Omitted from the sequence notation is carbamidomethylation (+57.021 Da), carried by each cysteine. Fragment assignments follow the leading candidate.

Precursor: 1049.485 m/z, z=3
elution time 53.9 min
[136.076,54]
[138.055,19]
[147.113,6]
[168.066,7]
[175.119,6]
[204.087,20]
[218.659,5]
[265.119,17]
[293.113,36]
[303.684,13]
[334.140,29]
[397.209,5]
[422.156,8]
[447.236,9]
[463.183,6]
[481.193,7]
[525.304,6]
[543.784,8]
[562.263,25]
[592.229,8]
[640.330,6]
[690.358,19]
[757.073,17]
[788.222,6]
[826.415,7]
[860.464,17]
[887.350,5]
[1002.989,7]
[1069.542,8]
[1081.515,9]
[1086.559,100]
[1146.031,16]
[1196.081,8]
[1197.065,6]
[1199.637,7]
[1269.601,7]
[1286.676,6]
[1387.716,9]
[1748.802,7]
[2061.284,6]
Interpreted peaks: y1 +K at 147.113, y3 +WN at 447.236, y4 +D at 562.263, y5 +K at 690.358, y7 +GL at 860.464, y9 +PE at 1086.559, y9++ at 543.784, y10 +L at 1199.637, y11 +S at 1286.676, y12 +T at 1387.716, y20++ at 1081.515, y21++ +E at 1146.031, b4 at 481.193, y9-NH3 at 1069.542, b3-H2O at 334.140, b4-H2O at 463.183, b5-H2O at 592.229, internal TY at 265.119, internal YE at 293.113, internal LPEG at 397.209, internal YEE at 422.156, internal PEGLK at 525.304, internal PEGLKD at 640.330, imm. Y at 136.076
Ranked matches:
1. STYEEFVEGTGSLDEDTSLPEGLKDWNK: probable
Modified residues: none; Formula: C137H204N32O53; Monoisotopic mass: 3145.4251 Da; Organism: Homo sapiens; Order not fixed by the main ion series: S1-E4, E5-V7, G9-D16, P20-E21, G22-L23, W26-N27

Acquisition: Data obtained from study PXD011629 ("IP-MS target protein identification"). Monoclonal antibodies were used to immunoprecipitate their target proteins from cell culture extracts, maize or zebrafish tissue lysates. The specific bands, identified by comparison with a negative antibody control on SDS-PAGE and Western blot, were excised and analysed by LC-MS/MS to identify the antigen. Sample conditions: material: SDS-PAGE gel band of immunoprecipitate; treatment: immunoprecipitation with monoclonal antibody; extract: antibody pull-down, in-gel digest. The protease here was trypsin. Note that fragmentation was by HCD.